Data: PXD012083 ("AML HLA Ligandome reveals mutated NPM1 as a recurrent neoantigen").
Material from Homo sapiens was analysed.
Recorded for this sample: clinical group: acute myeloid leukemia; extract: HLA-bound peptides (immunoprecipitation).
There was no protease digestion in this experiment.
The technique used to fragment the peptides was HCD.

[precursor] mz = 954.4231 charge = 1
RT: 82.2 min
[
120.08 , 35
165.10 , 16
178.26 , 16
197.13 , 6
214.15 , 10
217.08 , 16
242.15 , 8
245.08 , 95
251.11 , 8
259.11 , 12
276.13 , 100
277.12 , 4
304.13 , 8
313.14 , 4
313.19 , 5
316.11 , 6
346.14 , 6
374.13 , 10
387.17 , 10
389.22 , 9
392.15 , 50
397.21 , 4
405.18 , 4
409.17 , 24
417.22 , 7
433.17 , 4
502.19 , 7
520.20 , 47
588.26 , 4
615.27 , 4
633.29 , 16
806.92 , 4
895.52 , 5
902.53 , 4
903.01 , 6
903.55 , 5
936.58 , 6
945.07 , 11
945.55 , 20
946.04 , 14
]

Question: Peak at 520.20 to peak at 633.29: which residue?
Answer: The spacing comes out at 113.09. That corresponds to leucine or isoleucine (L/I), residue mass 113.08.

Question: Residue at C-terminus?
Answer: The residue is methionine (M).

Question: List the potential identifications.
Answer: DEFQIATM (high, 98%)

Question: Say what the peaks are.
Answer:
- F immonium, 120.08
- QI-CO internal, 214.15
- a(2), 217.08
- QI internal, 242.15
- b(2), 245.08
- y(2), 251.11
- EF-H2O internal, 259.11
- FQ internal, 276.13
- EF internal, 277.12
- y(3)-H2O, 304.13
- QIA internal, 313.19
- EFQ-H2O internal, 387.17
- FQI internal, 389.22
- b(3), 392.15
- EFQ internal, 405.18
- y(4)-H2O, 417.22
- b(4)-H2O, 502.19
- b(4), 520.20
- b(5), 633.29

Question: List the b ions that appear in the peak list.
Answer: b2, b3, b4 and b5.